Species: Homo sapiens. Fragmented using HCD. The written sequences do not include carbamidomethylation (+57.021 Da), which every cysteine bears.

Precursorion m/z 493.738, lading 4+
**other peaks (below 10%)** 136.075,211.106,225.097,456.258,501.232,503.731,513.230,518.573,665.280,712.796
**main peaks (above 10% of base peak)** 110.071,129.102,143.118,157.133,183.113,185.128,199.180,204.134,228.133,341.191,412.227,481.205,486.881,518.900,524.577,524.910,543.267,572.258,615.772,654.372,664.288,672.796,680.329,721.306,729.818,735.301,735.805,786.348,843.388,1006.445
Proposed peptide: SKALLNNSHYYHMAHGK via the M+1 peak
Match probability: 55%
Close rivals: SKALLN[Deamidated]NSHYYHMAHGK (prob. 30%); another sequence or form (prob. 15%)
A deamidated peptide is hard to tell from a heavier isotope of the unmodified one.
Organism: Homo sapiens; Measured neutral mass: 1970.923 Da (M+1 peak)
Fragment matches (first sequence):
immonium H: 110.071
y1-18: 129.102
immonium Y: 136.075
internal AL-28: 157.133
internal AL: 185.128
y2: 204.134
internal SH: 225.097
internal LN: 228.133
y3: 341.191
y4: 412.227
y12(3+): 486.881
y8(2+): 503.731
y13(3+): 524.577
y13(3+) iso1: 524.910
y5: 543.267
y9(2+): 572.258
y10(2+): 615.772
y11-17(2+): 664.288
y11(2+): 672.796
y6: 680.329
y12-17(2+): 721.306
y12(2+): 729.818
y13(2+): 786.348
y7: 843.388
y8: 1006.445